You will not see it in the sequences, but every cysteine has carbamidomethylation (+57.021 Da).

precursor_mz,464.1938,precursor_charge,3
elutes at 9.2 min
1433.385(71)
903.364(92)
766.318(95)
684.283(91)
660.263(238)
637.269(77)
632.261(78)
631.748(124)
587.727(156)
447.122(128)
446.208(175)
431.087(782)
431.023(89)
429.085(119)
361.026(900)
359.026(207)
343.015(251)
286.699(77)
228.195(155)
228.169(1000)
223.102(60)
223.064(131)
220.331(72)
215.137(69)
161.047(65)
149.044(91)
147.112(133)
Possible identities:
1. AGAQCHEGLCCK	very high, 99%
PTMs: only the fixed ones; Chemical formula: C53H87N19O19S3; Theoretical neutral mass: 1389.5588 Da; Explained intensity: 17%; Source protein: ADAM metallopeptidase domain 32 (ADAM32, A0A9L0TQA6); Precursor neutral mass: 1389.560 Da; Residues the ladder does not order: A3-C5, G8-C11
Peak assignments: 660.263 [y(11)^2] | 587.727 [y(9)-NH3^2] | 147.112 [y(1)] | 631.748 [y(10)^2] | 766.318 [y(6)] | 903.364 [y(7)] | 637.269 [y(5)]

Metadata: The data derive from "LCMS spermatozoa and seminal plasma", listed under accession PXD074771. The sample was obtained from Equus caballus. Conditions of this sample: material: spermatozoa (semen pellet). The digestion used trypsin. Instrument: Q Exactive HF (fragmentation by HCD).